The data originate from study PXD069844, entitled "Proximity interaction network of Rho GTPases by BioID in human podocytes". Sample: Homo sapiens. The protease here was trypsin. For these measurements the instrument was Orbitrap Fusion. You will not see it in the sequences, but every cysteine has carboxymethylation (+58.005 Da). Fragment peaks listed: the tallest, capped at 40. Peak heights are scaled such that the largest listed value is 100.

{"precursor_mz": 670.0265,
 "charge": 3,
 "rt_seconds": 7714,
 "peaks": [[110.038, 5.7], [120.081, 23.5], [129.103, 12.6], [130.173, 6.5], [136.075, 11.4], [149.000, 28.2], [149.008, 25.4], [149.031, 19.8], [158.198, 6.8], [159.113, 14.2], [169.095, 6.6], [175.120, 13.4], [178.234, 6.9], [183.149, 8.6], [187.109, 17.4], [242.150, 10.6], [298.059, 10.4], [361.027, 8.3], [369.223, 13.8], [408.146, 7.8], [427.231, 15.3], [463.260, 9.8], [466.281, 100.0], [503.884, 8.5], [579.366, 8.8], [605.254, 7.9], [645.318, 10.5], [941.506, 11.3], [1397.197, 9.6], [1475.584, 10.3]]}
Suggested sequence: SVLQAAAAAAAAASM(+15.99)QLPPPR
Confidence: probable
PTMs: oxidation on M15 | Calculated mass: 2007.0571 Da | Intensity explained: 44% | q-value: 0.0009 | Source protein: TOX high mobility group box family member 4 (TOX4, O94842) | Organism: Homo sapiens | Residues whose order the peaks leave open: S1-V2, L3-A13, S14-Q16
Assignments: 159.113 -> a2, 169.095 -> b2-H2O, 175.120 -> y1, 187.109 -> b2, 242.150 -> LQ internal, 369.223 -> y3, 466.281 -> y4, 579.366 -> y5, 941.506 -> y8